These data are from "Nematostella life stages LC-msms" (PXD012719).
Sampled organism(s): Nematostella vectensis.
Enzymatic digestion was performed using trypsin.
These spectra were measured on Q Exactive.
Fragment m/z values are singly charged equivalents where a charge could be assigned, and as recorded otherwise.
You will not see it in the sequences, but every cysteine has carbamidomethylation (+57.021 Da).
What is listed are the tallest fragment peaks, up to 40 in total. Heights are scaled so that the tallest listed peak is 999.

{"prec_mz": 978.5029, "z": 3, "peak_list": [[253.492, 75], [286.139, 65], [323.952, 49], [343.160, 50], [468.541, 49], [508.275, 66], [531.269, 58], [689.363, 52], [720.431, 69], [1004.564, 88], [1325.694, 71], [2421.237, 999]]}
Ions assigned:
mz,ion
508.275,y4
720.431,y6 +LV
1004.564,y9 +GQV
2421.237,y22
286.139,b3 +DAV
343.160,b4 +G
Candidate peptides:
* DAVGGLPGMEDVDKVEFGLGQVLVDFVK (prob. 0.60)
Observed mass: 2932.487 Da